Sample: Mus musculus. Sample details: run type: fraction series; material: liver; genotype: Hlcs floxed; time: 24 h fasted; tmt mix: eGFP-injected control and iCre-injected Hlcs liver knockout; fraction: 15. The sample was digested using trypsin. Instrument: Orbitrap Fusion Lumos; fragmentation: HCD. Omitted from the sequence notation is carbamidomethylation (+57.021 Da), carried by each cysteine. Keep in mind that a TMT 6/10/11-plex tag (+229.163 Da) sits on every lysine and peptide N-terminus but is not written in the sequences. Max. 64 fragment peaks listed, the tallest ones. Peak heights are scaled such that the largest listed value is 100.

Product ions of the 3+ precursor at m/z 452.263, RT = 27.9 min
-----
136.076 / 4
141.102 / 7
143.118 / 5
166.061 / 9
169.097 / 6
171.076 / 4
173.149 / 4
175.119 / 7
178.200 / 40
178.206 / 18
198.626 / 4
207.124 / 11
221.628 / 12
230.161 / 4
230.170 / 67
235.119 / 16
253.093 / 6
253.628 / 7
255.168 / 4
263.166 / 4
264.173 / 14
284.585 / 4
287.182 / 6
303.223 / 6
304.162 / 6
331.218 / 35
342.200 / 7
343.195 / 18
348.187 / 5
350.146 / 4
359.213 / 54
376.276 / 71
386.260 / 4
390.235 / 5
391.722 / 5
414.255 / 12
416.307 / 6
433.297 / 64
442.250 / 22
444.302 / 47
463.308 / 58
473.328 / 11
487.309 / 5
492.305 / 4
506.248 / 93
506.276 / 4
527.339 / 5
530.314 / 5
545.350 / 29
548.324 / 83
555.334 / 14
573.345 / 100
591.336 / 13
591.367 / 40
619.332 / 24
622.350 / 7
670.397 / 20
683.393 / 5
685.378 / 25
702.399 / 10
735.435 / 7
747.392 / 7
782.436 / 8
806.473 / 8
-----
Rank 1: TLEPHN[Deamidated]GK
How sure: very strong
Not ruled out: nothing close
Modified residues: deamidation on N6 | Molecular formula: C54[13C]8H101N13[15N]2O18 | Share of listed intensity explained: 53% | Backbone bonds with an ion: 7 of 7 | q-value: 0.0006 | Protein: Tyrosine-protein phosphatase non-receptor type 1 (Ptpn1, P35821) | Location: 316-323 | Neutral mass: 1353.767 Da | Residues the ladder does not order: none
Fragment assignments:
-----
136.076 / 4 (n/a)
141.102 / 7 (n/a)
143.118 / 5 (n/a)
166.061 / 9 (n/a)
169.097 / 6 (n/a)
171.076 / 4 (n/a)
173.149 / 4 (n/a)
175.119 / 7 (n/a)
178.200 / 40 (n/a)
178.206 / 18 (n/a)
198.626 / 4 (n/a)
207.124 / 11 (internal PH-CO)
221.628 / 12 (n/a)
230.161 / 4 (n/a)
230.170 / 67 (tag ion)
235.119 / 16 (internal PH)
253.093 / 6 (internal HN[Deamidated])
253.628 / 7 (n/a)
255.168 / 4 (n/a)
263.166 / 4 (n/a)
264.173 / 14 (n/a)
284.585 / 4 (n/a)
287.182 / 6 (n/a)
303.223 / 6 (a1)
304.162 / 6 (n/a)
331.218 / 35 (b1)
342.200 / 7 (n/a)
343.195 / 18 (y4(2+))
348.187 / 5 (n/a)
350.146 / 4 (internal PHN[Deamidated])
359.213 / 54 (n/a)
376.276 / 71 (y1)
386.260 / 4 (n/a)
390.235 / 5 (n/a)
391.722 / 5 (y5(2+))
414.255 / 12 (n/a)
416.307 / 6 (a2)
433.297 / 64 (y2)
442.250 / 22 (n/a)
444.302 / 47 (b2)
463.308 / 58 (n/a)
473.328 / 11 (n/a)
487.309 / 5 (n/a)
492.305 / 4 (n/a)
506.248 / 93 (n/a)
506.276 / 4 (n/a)
527.339 / 5 (n/a)
530.314 / 5 (y3-H2O)
545.350 / 29 (a3)
548.324 / 83 (y3)
555.334 / 14 (b3-H2O)
573.345 / 100 (b3)
591.336 / 13 (n/a)
591.367 / 40 (n/a)
619.332 / 24 (n/a)
622.350 / 7 (n/a)
670.397 / 20 (b4)
683.393 / 5 (n/a)
685.378 / 25 (y4)
702.399 / 10 (n/a)
735.435 / 7 (n/a)
747.392 / 7 (n/a)
782.436 / 8 (y5)
806.473 / 8 (n/a)
-----